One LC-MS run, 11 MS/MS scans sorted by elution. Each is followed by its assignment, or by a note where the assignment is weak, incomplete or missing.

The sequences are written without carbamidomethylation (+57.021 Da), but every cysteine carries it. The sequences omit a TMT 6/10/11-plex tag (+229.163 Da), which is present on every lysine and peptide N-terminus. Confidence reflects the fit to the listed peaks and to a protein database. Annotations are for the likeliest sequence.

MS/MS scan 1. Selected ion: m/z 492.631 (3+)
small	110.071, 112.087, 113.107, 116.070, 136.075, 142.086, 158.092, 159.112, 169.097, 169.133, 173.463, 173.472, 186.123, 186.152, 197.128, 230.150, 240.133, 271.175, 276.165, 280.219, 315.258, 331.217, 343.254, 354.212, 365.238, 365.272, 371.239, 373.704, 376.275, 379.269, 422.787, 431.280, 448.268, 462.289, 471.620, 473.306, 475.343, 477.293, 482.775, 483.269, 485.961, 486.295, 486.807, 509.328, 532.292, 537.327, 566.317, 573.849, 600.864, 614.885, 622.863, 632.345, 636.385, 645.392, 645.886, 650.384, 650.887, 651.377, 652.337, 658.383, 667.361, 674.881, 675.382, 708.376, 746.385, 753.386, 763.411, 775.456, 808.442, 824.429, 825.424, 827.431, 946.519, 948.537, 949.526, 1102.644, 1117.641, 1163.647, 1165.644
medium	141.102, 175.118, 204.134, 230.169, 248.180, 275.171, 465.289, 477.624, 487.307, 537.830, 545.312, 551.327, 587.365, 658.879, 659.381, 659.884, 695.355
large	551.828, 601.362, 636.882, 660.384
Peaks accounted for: 175.118 -> y(1); 371.239 -> y(3); 186.123 -> y(3)^2; 465.289 -> y(6)^2; 566.317 -> y(8)^2; 343.254 -> b(1); 545.312 -> b(3); 632.345 -> b(4); 746.385 -> b(5); 650.384 -> b(8)^2; 158.092 -> y(1)-NH3; 354.212 -> y(3)-NH3; 315.258 -> a(1); 485.961 -> prec-H2O^3; 112.087 -> imm(R-NH3); 230.169 -> intact tag; 486.295 -> prec-H2O^3+i; 650.887 -> b(8)^2+i
Peptide candidates:
1. LSDSNKPVR at M+2 (medium)

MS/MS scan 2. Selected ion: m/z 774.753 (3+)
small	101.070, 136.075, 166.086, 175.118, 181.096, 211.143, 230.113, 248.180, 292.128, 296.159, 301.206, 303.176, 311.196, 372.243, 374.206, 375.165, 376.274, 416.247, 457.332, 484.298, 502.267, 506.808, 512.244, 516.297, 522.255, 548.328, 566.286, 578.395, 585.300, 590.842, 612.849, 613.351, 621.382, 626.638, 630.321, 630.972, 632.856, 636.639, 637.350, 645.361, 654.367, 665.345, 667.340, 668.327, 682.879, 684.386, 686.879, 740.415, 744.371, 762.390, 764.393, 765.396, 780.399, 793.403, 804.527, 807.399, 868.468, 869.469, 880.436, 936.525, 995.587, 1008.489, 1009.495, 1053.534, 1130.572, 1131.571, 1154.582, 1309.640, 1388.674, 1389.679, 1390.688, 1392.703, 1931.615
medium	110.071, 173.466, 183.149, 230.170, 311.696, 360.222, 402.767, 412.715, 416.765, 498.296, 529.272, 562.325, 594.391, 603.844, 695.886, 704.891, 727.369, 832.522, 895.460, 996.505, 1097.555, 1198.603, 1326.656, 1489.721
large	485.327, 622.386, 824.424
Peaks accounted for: 175.118 -> y(1); 303.176 -> y(2); 529.272 -> y(4); 630.321 -> y(5); 727.369 -> y(6); 824.424 -> y(7); 412.715 -> y(7)^2; 895.460 -> y(8); 996.505 -> y(9); 1097.555 -> y(10); 1198.603 -> y(11); 1326.656 -> y(12); 1489.721 -> y(13); 301.206 -> b(1); 372.243 -> b(2); 485.327 -> b(3); 622.386 -> b(4); 311.696 -> b(4)^2; 360.222 -> b(5)^2; 832.522 -> b(6); 416.765 -> b(6)^2; 995.587 -> b(7); 498.296 -> b(7)^2; 562.325 -> b(8)^2; 612.849 -> b(9)^2; 512.244 -> y(4)-NH3; 807.399 -> y(7)-NH3; 1309.640 -> y(12)-NH3; 603.844 -> b(9)-H2O^2; 654.367 -> b(10)-H2O^2; 704.891 -> b(11)-H2O^2; 740.415 -> b(12)-H2O^2; 457.332 -> a(3); 594.391 -> a(4); 804.527 -> a(6); 183.149 -> PL-CO internal; 211.143 -> PL internal; 230.113 -> QT internal; 292.128 -> YQ internal; 296.159 -> PPT internal; 374.206 -> PLY internal; 502.267 -> PLYQ internal; 522.255 -> PPTPE internal; 101.070 -> imm(Q); 110.071 -> imm(H); 136.075 -> imm(Y); 230.170 -> intact tag; 613.351 -> b(9)^2+i
Peptide candidates:
1. AALHPLYQTTTAPPTPEQR at M+1 (high)
Formula: C101[13C]4H166N27[15N]O31 | Calculated monoisotopic mass: 2320.2378 Da | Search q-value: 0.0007 | Protein match: pH-response regulator protein palC (CTHT_0057520, G0SCK1) | Residues: 143-161

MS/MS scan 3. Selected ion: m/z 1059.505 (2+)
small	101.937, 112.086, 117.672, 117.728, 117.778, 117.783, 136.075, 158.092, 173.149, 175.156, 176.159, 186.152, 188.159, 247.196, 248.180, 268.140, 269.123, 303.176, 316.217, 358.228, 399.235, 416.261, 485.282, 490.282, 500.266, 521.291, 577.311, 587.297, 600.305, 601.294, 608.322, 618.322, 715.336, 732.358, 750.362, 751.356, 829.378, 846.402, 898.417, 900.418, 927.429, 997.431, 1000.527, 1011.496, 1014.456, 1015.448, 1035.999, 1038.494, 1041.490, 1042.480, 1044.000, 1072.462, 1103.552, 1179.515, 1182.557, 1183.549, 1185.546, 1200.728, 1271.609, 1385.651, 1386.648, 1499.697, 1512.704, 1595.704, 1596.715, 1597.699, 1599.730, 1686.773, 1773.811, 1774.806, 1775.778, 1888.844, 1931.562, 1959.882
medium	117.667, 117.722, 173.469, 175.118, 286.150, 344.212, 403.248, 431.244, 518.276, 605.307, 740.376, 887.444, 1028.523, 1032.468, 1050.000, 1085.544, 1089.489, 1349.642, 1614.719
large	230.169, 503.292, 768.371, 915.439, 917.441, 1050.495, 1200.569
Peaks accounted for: 175.118 -> y(1); 303.176 -> y(2); 416.261 -> y(3); 503.292 -> y(4); 618.322 -> y(5); 732.358 -> y(6); 846.402 -> y(7); 917.441 -> y(8); 1032.468 -> y(9); 1089.489 -> y(10); 1349.642 -> y(12); 1512.704 -> y(13); 1599.730 -> y(14); 1686.773 -> y(15); 1773.811 -> y(16); 344.212 -> b(1); 431.244 -> b(2); 518.276 -> b(3); 605.307 -> b(4); 768.371 -> b(5); 915.439 -> b(6); 1028.523 -> b(7); 1085.544 -> b(8); 1200.569 -> b(9); 1271.609 -> b(10); 1385.651 -> b(11); 1499.697 -> b(12); 1614.719 -> b(13); 158.092 -> y(1)-NH3; 286.150 -> y(2)-NH3; 399.235 -> y(3)-NH3; 485.282 -> y(4)-H2O; 600.305 -> y(5)-H2O; 601.294 -> y(5)-NH3; 715.336 -> y(6)-NH3; 829.378 -> y(7)-NH3; 900.418 -> y(8)-NH3; 1014.456 -> y(9)-H2O; 1015.448 -> y(9)-NH3; 1072.462 -> y(10)-NH3; 1185.546 -> y(11)-NH3; 500.266 -> b(3)-H2O; 587.297 -> b(4)-H2O; 750.362 -> b(5)-H2O; 898.417 -> b(6)-NH3; 1011.496 -> b(7)-NH3; 1182.557 -> b(9)-H2O; 1183.549 -> b(9)-NH3; 1596.715 -> b(13)-H2O; 1597.699 -> b(13)-NH3; 316.217 -> a(1); 403.248 -> a(2); 490.282 -> a(3); 577.311 -> a(4); 740.376 -> a(5); 887.444 -> a(6); 1000.527 -> a(7); 1050.000 -> prec-H2O^2; 1050.495 -> prec-NH3^2; 112.086 -> imm(R-NH3); 136.075 -> imm(Y); 230.169 -> intact tag; 1386.648 -> b(11)+i; 1774.806 -> y(16)+i
Peptide candidates:
1. NSSSYFLGDANNDSLQR at M+1 (high)
Formula: C86[13C]4H138N25[15N]O33 | Calculated monoisotopic mass: 2116.0024 Da | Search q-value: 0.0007 | Protein match: threonine--tRNA ligase (CTHT_0048800, G0SB41) | Residues: 272-288

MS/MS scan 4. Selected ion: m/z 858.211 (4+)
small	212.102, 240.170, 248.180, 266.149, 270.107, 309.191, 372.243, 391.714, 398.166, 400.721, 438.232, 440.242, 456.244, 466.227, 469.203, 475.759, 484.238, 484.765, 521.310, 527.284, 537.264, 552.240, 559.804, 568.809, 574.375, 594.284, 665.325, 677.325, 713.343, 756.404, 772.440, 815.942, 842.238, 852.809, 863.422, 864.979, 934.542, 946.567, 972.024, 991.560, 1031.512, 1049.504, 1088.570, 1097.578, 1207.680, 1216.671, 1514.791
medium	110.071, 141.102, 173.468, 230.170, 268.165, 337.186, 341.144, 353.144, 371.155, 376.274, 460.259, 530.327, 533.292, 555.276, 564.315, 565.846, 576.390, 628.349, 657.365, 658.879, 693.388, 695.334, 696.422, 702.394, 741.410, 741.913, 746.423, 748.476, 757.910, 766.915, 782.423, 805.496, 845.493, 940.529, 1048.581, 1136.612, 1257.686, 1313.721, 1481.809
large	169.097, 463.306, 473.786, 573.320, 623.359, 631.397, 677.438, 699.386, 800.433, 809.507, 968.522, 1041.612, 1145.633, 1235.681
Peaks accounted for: 376.274 -> y(1); 463.306 -> y(2); 576.390 -> y(3); 677.438 -> y(4); 748.476 -> y(5); 805.496 -> y(6); 934.542 -> y(7); 991.560 -> y(8); 1048.581 -> y(9); 1145.633 -> y(10); 573.320 -> y(10)^2; 1216.671 -> y(11); 1313.721 -> y(12); 657.365 -> y(12)^2; 1481.809 -> y(14); 741.410 -> y(14)^2; 1097.578 -> y(22)^2; 460.259 -> b(2); 628.349 -> b(4); 699.386 -> b(5); 800.433 -> b(6); 968.522 -> b(8); 1136.612 -> b(10); 1235.681 -> b(11); 564.315 -> y(10)-H2O^2; 1088.570 -> y(22)-H2O^2; 782.423 -> b(6)-H2O; 772.440 -> a(6); 940.529 -> a(8); 1207.680 -> a(11); 141.102 -> PA-CO internal; 169.097 -> PA internal; 212.102 -> PGG internal; 266.149 -> PAP internal; 268.165 -> PAV internal; 270.107 -> PDG internal; 337.186 -> PAPA internal; 341.144 -> PGGE internal; 371.155 -> PDGT internal; 398.166 -> PGGEG internal; 438.232 -> PAATP internal; 469.203 -> PGGEGA internal; 484.238 -> PDGTL internal; 537.264 -> PAVPDG internal; 555.276 -> PDGTLA internal; 230.170 -> intact tag; 741.913 -> y(14)^2+i
Peptide candidates:
1. TEPAATPAPAVPDGTLAGTPAPAPGGEGATISK at M+1 (high)
Formula: C145[13C]8H248N36[15N]2O50 | Calculated monoisotopic mass: 3427.8241 Da | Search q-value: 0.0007 | Protein match: Probable aspartate--tRNA ligase, cytoplasmic (CTHT_0014660, G0S1S7) | Residues: 19-51

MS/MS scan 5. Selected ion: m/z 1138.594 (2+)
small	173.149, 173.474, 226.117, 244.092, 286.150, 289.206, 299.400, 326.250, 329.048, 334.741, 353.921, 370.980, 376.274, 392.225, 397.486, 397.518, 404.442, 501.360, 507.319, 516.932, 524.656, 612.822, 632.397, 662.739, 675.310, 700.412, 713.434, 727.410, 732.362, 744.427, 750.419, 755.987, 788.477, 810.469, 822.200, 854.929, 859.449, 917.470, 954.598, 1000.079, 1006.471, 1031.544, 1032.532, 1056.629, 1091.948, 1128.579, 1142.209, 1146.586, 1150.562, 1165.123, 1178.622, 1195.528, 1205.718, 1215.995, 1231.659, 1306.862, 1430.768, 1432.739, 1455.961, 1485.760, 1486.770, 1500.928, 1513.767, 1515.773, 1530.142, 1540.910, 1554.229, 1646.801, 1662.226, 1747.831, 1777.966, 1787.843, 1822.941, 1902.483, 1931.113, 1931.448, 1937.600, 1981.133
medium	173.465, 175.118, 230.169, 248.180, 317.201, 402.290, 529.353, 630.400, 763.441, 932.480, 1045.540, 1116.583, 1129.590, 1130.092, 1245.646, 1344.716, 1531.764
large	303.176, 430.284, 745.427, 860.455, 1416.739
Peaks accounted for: 175.118 -> y(1); 303.176 -> y(2); 732.362 -> y(6); 932.480 -> y(8); 1031.544 -> y(9); 1231.659 -> y(11); 1416.739 -> y(13); 1531.764 -> y(14); 1646.801 -> y(15); 1747.831 -> y(16); 317.201 -> b(1); 430.284 -> b(2); 529.353 -> b(3); 630.400 -> b(4); 745.427 -> b(5); 860.455 -> b(6); 917.470 -> b(7); 1045.540 -> b(8); 1146.586 -> b(9); 1245.646 -> b(10); 1344.716 -> b(11); 286.150 -> y(2)-NH3; 1513.767 -> y(14)-H2O; 727.410 -> b(5)-H2O; 1128.579 -> b(9)-H2O; 289.206 -> a(1); 402.290 -> a(2); 501.360 -> a(3); 1129.590 -> prec-H2O^2; 1130.092 -> prec-NH3^2; 244.092 -> DQ internal; 230.169 -> intact tag
Peptide candidates:
1. SLVTDN[+0.9840]GQTVVSLTNVDQR (high)
Formula: C92[13C]4H163N26[15N]O36 | Calculated monoisotopic mass: 2275.1859 Da | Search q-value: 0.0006 | Protein match: Uncharacterized protein (CTHT_0010920, G0S0R0) | Residues: 277-295

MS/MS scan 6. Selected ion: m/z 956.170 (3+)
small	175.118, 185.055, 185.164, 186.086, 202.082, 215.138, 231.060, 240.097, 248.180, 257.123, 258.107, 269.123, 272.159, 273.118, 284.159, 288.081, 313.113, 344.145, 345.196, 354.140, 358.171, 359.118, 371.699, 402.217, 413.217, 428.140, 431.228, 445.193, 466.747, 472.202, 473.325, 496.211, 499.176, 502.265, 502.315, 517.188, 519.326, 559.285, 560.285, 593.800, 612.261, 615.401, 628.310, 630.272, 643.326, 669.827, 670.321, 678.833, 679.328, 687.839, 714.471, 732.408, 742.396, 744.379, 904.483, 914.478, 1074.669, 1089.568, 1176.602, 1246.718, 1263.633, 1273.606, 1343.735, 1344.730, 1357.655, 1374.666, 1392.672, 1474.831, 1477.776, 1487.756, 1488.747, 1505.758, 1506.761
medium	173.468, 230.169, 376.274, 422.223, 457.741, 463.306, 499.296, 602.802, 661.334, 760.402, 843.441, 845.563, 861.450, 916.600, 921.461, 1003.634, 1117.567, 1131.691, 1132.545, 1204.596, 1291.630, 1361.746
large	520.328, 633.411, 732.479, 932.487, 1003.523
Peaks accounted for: 376.274 -> y(1); 463.306 -> y(2); 520.328 -> y(3); 633.411 -> y(4); 732.479 -> y(5); 845.563 -> y(6); 916.600 -> y(7); 1003.634 -> y(8); 502.315 -> y(8)^2; 1074.669 -> y(9); 1131.691 -> y(10); 1246.718 -> y(11); 1361.746 -> y(12); 1474.831 -> y(13); 345.196 -> b(1); 402.217 -> b(2); 560.285 -> b(4); 661.334 -> b(5); 760.402 -> b(6); 861.450 -> b(7); 932.487 -> b(8); 1003.523 -> b(9); 1117.567 -> b(10); 1204.596 -> b(11); 1291.630 -> b(12); 1392.672 -> b(13); 1505.758 -> b(14); 615.401 -> y(4)-H2O; 714.471 -> y(5)-H2O; 1343.735 -> y(12)-H2O; 643.326 -> b(5)-H2O; 742.396 -> b(6)-H2O; 843.441 -> b(7)-H2O; 914.478 -> b(8)-H2O; 1374.666 -> b(13)-H2O; 1487.756 -> b(14)-H2O; 1488.747 -> b(14)-NH3; 732.408 -> a(6); 1089.568 -> a(10); 1176.602 -> a(11); 1263.633 -> a(12); 186.086 -> AN internal; 202.082 -> NS internal; 215.138 -> TL internal; 231.060 -> N[+0.9840]D internal; 257.123 -> AAN internal; 272.159 -> VTA internal; 273.118 -> ANS internal; 288.081 -> N[+0.9840]DG internal; 344.145 -> LN[+0.9840]D internal; 358.171 -> TAAN internal; 359.118 -> N[+0.9840]DGA internal; 445.193 -> TLN[+0.9840]D internal; 230.169 -> intact tag; 1344.730 -> y(12)-H2O+i; 1506.761 -> b(14)+i
Peptide candidates:
1. DGTGTVTAANSSTLN[+0.9840]DGASALVLGSK (fairly high)
Formula: C114[13C]8H206N30[15N]2O46 | Calculated monoisotopic mass: 2865.4973 Da | Protein match: acetyl-CoA C-acetyltransferase (CTHT_0034340, G0S665) | Residues: 269-294

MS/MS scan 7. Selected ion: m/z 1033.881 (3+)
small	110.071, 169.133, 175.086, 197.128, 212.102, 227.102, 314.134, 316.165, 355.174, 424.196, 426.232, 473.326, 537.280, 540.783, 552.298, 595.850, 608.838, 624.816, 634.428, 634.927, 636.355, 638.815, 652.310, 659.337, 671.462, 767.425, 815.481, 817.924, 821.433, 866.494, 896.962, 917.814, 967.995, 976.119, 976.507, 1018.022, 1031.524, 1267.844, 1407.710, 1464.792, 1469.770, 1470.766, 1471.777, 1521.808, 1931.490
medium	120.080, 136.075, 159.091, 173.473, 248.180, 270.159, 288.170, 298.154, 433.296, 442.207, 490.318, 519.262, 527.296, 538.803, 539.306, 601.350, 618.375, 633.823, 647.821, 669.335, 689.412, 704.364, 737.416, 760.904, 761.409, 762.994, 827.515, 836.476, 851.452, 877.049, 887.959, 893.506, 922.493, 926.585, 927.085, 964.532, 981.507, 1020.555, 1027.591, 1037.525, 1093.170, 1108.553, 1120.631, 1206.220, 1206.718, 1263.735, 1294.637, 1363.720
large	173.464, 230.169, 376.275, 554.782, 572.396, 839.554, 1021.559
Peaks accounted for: 376.275 -> y(1); 433.296 -> y(2); 490.318 -> y(3); 618.375 -> y(4); 689.412 -> y(5); 836.476 -> y(6); 893.506 -> y(7); 964.532 -> y(8); 1021.559 -> y(9); 1120.631 -> y(10); 1363.720 -> y(12); 1464.792 -> y(13); 737.416 -> b(4); 851.452 -> b(5); 426.232 -> b(5)^2; 922.493 -> b(6); 1037.525 -> b(7); 519.262 -> b(7)^2; 1108.553 -> b(8); 554.782 -> b(8)^2; 1294.637 -> b(9); 647.821 -> b(9)^2; 1407.710 -> b(10); 704.364 -> b(10)^2; 760.904 -> b(11)^2; 817.924 -> b(12)^2; 896.962 -> b(14)^2; 601.350 -> y(4)-NH3; 552.298 -> y(10)-NH3^2; 638.815 -> b(9)-H2O^2; 887.959 -> b(14)-H2O^2; 527.296 -> WLLN internal; 110.071 -> imm(H); 120.080 -> imm(F); 159.091 -> imm(W); 230.169 -> intact tag; 761.409 -> b(11)^2+i
Peptide candidates:
1. IEQHNAN[+0.9840]AWLLNTGWVGAGFAQGGK at M+1 (fairly high)
Formula: C135[13C]8H214N36[15N]2O39 | Calculated monoisotopic mass: 3097.6139 Da | Protein match: Phosphoenolpyruvate carboxykinase (ATP) (CTHT_0044390, G0S935) | Residues: 478-502

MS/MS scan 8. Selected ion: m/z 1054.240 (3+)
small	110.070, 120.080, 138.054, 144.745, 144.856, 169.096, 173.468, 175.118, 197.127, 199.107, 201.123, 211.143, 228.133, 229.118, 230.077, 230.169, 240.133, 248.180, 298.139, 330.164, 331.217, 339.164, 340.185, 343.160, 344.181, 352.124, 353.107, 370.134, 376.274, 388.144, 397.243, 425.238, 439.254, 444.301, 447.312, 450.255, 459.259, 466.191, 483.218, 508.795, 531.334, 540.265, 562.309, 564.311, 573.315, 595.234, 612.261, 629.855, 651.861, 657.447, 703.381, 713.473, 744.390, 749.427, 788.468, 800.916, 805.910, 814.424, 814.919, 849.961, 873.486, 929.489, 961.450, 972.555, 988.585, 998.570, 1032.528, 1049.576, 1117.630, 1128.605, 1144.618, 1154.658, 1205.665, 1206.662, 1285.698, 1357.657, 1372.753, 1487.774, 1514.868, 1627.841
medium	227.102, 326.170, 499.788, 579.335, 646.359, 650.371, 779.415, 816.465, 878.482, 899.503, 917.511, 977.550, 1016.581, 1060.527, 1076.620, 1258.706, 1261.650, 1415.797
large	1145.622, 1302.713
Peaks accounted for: 175.118 -> y(1); 579.335 -> y(5); 650.371 -> y(6); 779.415 -> y(7); 878.482 -> y(8); 977.550 -> y(9); 1076.620 -> y(10); 1205.665 -> y(11); 1302.713 -> y(12); 651.861 -> y(12)^2; 1415.797 -> y(13); 1514.868 -> y(14); 331.217 -> b(1); 444.301 -> b(2); 531.334 -> b(3); 646.359 -> b(4); 703.381 -> b(5); 816.465 -> b(6); 917.511 -> b(7); 1016.581 -> b(8); 1145.622 -> b(9); 1258.706 -> b(10); 1372.753 -> b(11); 1487.774 -> b(12); 562.309 -> y(5)-NH3; 1285.698 -> y(12)-NH3; 749.427 -> y(14)-NH3^2; 899.503 -> b(7)-H2O; 998.570 -> b(8)-H2O; 1128.605 -> b(9)-NH3; 1627.841 -> b(14)-H2O; 788.468 -> a(6); 988.585 -> a(8); 1117.630 -> a(9); 169.096 -> AP internal; 199.107 -> PE-CO internal; 201.123 -> IS internal; 211.143 -> LP internal; 227.102 -> PE internal; 228.133 -> LN internal; 229.118 -> VE internal; 230.077 -> ND internal; 298.139 -> EAP internal; 326.170 -> PEV internal; 330.164 -> TVE internal; 340.185 -> LPE internal; 343.160 -> LND internal; 388.144 -> NDGT internal; 425.238 -> PEVV internal; 439.254 -> VLPE internal; 110.070 -> imm(H); 230.169 -> intact tag; 1206.662 -> y(11)+i
Peptide candidates:
1. TISN[+0.9840]GLTVELNDGTVLPEVVVEAPLGHR at M+1 (fairly high)
Formula: C136[13C]4H232N35[15N]O46 | Calculated monoisotopic mass: 3158.7026 Da | Protein match: 2-methylcitrate dehydratase-like protein (CTHT_0013170, G0S1D1) | Residues: 478-505

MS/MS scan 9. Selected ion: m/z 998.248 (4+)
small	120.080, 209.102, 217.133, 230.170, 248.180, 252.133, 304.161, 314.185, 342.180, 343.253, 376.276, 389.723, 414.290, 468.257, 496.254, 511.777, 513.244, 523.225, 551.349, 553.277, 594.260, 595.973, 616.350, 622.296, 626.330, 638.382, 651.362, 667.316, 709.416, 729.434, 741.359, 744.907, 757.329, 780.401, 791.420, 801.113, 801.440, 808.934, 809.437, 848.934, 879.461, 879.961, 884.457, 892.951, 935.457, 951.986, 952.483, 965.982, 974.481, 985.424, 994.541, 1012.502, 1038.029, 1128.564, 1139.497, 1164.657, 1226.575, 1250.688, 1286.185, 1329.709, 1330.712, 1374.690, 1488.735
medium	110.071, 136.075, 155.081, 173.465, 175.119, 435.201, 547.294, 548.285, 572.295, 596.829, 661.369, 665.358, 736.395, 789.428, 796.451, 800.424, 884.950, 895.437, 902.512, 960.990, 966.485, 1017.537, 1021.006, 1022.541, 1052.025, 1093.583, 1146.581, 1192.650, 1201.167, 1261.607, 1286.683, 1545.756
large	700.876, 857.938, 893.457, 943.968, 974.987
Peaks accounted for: 175.119 -> y(1); 304.161 -> y(2); 435.201 -> y(3); 548.285 -> y(4); 661.369 -> y(5); 789.428 -> y(6); 902.512 -> y(7); 1017.537 -> y(8); 1146.581 -> y(9); 1261.607 -> y(10); 1374.690 -> y(11); 1488.735 -> y(12); 1545.756 -> y(13); 895.437 -> y(15)^2; 943.968 -> y(16)^2; 1021.006 -> y(18)^2; 343.253 -> b(1); 414.290 -> b(2); 551.349 -> b(3); 638.382 -> b(4); 709.416 -> b(5); 796.451 -> b(6); 1022.541 -> b(8); 511.777 -> b(8)^2; 1093.583 -> b(9); 547.294 -> b(9)^2; 1192.650 -> b(10); 596.829 -> b(10)^2; 1329.709 -> b(11); 665.358 -> b(11)^2; 700.876 -> b(12)^2; 736.395 -> b(13)^2; 800.424 -> b(14)^2; 857.938 -> b(15)^2; 572.295 -> b(15)^3; 893.457 -> b(16)^2; 595.973 -> b(16)^3; 974.987 -> b(17)^2; 1052.025 -> b(19)^2; 1128.564 -> y(9)-H2O; 622.296 -> y(10)-H2O^2; 935.457 -> y(16)-NH3^2; 389.723 -> b(6)-H2O^2; 791.420 -> b(14)-H2O^2; 848.934 -> b(15)-H2O^2; 884.457 -> b(16)-H2O^2; 884.950 -> b(16)-NH3^2; 965.982 -> b(17)-H2O^2; 1164.657 -> a(10); 155.081 -> PG internal; 209.102 -> AH internal; 252.133 -> PGP internal; 342.180 -> PPF internal; 496.254 -> PGPPF internal; 513.244 -> PPFGN internal; 553.277 -> PGPPFG internal; 626.330 -> PPFGNL internal; 110.071 -> imm(H); 120.080 -> imm(F); 136.075 -> imm(Y); 230.170 -> intact tag; 966.485 -> b(17)-H2O^2+i; 1330.712 -> b(11)+i
Peptide candidates:
1. LAHSASPEAVHAAQDAYPGPPFGNLDEDLQILMER at M+1 (high)
Formula: C173[13C]4H271N46[15N]O56S | Calculated monoisotopic mass: 3987.9628 Da | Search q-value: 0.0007 | Protein match: Uncharacterized protein (CTHT_0017340, G0S2I4) | Residues: 217-251

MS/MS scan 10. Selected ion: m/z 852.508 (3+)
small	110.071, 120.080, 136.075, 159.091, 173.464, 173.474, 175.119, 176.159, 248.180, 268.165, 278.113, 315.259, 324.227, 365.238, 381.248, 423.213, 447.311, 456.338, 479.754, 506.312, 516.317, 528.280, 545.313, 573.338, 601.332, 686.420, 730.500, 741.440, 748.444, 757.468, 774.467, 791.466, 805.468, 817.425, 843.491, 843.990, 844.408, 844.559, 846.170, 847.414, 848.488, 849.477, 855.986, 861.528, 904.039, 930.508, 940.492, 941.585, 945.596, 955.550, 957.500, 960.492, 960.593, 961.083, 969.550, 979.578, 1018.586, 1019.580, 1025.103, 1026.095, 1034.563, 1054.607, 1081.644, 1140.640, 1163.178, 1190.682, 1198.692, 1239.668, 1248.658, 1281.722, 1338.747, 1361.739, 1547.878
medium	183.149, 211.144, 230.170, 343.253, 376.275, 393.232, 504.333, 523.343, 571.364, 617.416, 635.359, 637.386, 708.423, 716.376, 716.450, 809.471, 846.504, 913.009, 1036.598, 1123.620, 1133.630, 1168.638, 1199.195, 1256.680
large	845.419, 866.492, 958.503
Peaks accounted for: 376.275 -> y(1); 447.311 -> y(2); 504.333 -> y(3); 617.416 -> y(4); 730.500 -> y(5); 945.596 -> y(7); 716.450 -> y(9)^2; 904.039 -> y(12)^2; 1025.103 -> y(14)^2; 1081.644 -> y(15)^2; 393.232 -> b(1); 506.312 -> b(2); 635.359 -> b(3); 748.444 -> b(4); 861.528 -> b(5); 1123.620 -> b(7); 805.468 -> b(9)^2; 855.986 -> b(10)^2; 913.009 -> b(11)^2; 969.550 -> b(12)^2; 1026.095 -> b(13)^2; 1054.607 -> b(14)^2; 365.238 -> a(1); 846.170 -> prec-H2O^3; 846.504 -> prec-NH3^3; 120.080 -> imm(F); 136.075 -> imm(Y); 230.170 -> intact tag
Peptide candidates:
1. YIEILFDKETNIIGAK at M+1 (high)
Formula: C111[13C]12H199N22[15N]3O32 | Calculated monoisotopic mass: 2553.5027 Da | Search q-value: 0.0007 | Protein match: Putative myosin MYO2 protein (CTHT_0028070, G0S7G6) | Residues: 239-254

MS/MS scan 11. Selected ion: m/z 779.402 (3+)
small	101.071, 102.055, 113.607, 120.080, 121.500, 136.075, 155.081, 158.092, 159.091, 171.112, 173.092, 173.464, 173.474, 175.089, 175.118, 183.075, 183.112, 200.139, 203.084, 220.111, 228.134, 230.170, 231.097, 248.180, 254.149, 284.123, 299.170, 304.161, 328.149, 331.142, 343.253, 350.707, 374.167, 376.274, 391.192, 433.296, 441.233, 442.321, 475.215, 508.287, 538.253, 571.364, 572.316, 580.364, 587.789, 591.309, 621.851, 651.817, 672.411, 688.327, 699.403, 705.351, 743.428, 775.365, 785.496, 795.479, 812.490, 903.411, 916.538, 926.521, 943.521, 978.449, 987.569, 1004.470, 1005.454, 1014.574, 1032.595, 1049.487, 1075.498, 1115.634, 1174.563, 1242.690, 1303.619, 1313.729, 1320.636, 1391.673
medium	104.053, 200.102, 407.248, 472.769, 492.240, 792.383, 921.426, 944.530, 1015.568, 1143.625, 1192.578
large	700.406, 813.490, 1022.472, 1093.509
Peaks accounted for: 175.118 -> y(1); 304.161 -> y(2); 391.192 -> y(3); 492.240 -> y(4); 591.309 -> y(5); 705.351 -> y(6); 792.383 -> y(7); 921.426 -> y(8); 1022.472 -> y(9); 1093.509 -> y(10); 1192.578 -> y(11); 1320.636 -> y(12); 1391.673 -> y(13); 343.253 -> b(1); 442.321 -> b(2); 571.364 -> b(3); 700.406 -> b(4); 813.490 -> b(5); 944.530 -> b(6); 1015.568 -> b(7); 1143.625 -> b(8); 1242.690 -> b(9); 1313.729 -> b(10); 158.092 -> y(1)-NH3; 374.167 -> y(3)-NH3; 475.215 -> y(4)-NH3; 688.327 -> y(6)-NH3; 903.411 -> y(8)-H2O; 1004.470 -> y(9)-H2O; 1005.454 -> y(9)-NH3; 1075.498 -> y(10)-H2O; 538.253 -> y(10)-H2O^2; 1174.563 -> y(11)-H2O; 587.789 -> y(11)-H2O^2; 1303.619 -> y(12)-NH3; 651.817 -> y(12)-H2O^2; 795.479 -> b(5)-H2O; 926.521 -> b(6)-H2O; 672.411 -> a(4); 785.496 -> a(5); 916.538 -> a(6); 987.569 -> a(7); 1115.634 -> a(8); 155.081 -> AT-H2O internal; 171.112 -> VA internal; 173.092 -> AT internal; 175.089 -> MA-CO internal; 200.102 -> AQ internal; 200.139 -> QV-CO internal; 203.084 -> MA internal; 228.134 -> QV internal; 231.097 -> TE internal; 299.170 -> AQV internal; 331.142 -> MAQ internal; 101.071 -> imm(Q); 102.055 -> imm(E); 104.053 -> imm(M); 230.170 -> intact tag
Peptide candidates:
1. LVEELMAQVATESNVTSER at M+1 (high)
Formula: C95[13C]4H168N25[15N]O36S | Calculated monoisotopic mass: 2334.1940 Da | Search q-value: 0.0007 | Protein match: Serine-threonine rich protein (CTHT_0037230, G0S7W5) | Residues: 429-447

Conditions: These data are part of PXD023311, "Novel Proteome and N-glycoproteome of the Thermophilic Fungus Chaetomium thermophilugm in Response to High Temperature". Sample origin: Thermochaetoides thermophila. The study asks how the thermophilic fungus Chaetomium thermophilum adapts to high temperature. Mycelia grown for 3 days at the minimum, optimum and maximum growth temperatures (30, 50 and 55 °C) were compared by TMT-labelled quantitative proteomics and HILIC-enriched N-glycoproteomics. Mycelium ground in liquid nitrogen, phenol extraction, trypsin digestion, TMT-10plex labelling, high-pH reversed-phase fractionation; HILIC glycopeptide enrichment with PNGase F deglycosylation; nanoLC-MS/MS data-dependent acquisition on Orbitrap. Experimental condition: strain: CGMCC 3.17990; material: mycelium; medium: CCM medium; time: 3 days growth; temperature: 30, 50 and 55 °C mixed in one TMT set; fraction: 14. Digestion enzyme: trypsin. Instrument = Q Exactive Plus; fragmentation = HCD.